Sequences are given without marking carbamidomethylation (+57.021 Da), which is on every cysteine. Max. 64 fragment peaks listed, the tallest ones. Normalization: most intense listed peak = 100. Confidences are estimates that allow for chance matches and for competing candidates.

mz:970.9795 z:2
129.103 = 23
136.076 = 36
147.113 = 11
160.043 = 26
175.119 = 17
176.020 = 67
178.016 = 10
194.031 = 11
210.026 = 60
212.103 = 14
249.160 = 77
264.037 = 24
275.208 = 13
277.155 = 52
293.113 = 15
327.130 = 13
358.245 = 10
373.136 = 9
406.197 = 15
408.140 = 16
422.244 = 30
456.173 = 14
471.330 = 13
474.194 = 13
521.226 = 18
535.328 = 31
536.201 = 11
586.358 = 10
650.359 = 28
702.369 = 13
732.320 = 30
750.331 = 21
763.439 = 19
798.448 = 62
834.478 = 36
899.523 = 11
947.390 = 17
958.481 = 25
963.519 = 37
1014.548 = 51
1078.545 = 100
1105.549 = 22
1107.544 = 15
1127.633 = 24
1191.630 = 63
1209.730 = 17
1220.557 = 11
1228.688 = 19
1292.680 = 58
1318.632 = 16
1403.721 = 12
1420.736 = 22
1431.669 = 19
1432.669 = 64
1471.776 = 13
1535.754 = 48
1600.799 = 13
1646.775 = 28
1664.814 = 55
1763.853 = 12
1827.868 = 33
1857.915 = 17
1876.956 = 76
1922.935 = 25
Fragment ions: none
Proposed peptide: none found
Observed mass: 1939.944 Da

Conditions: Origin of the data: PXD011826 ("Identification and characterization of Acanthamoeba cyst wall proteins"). The sample analysed here came from Acanthamoeba castellanii str. Neff. Proteomic identification of cyst wall proteins of Acanthamoeba castellanii from purified mature cyst walls. Biological replicates were digested in solution or in gel with trypsin or chymotrypsin and analysed by LC-MS/MS to identify lectin families. The digest was prepared with trypsin.